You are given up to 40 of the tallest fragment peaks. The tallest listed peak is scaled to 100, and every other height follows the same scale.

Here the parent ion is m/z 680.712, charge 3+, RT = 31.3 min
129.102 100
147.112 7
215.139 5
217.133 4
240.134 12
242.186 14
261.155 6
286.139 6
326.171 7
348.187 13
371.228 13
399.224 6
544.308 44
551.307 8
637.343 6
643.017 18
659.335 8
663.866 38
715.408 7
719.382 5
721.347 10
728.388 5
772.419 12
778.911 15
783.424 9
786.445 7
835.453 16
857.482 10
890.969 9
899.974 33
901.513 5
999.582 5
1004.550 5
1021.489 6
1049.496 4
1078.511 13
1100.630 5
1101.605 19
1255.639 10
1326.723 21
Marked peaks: y1 = 147.112, y2 = 261.155, y3 = 348.187, y5 = 544.308, y6 = 659.335, y7 = 772.419, y9 = 999.582, y10 = 1100.630, y12 = 1326.723, y12^2 = 663.866, y13^2 = 728.388, y14^2 = 778.911, y15^2 = 835.453, y16^2 = 899.974, y17^3 = 643.017, b2 = 242.186, b3 = 371.228, y1-H2O = 129.102, y13-H2O^2 = 719.382, y16-H2O^2 = 890.969, internal-LT = 215.139, internal-LDP = 326.171
Ranked matches:
#1 IKELTEPETVKLDPVSNK - confident, 99%
Modified residues: none
Formula: C90H154N22O31

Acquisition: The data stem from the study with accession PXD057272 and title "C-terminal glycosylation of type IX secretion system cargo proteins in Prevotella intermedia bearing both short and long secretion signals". The analysed material came from Prevotella intermedia ATCC 25611 = DSM 20706. Sample details: strain: ATCC 25611; medium: brain-heart infusion and tryptic soy broth with hemin, vitamin K and cysteine; time: 24 h growth. The digestion used trypsin. The mass spectrometer used for acquisition was Orbitrap Fusion Lumos.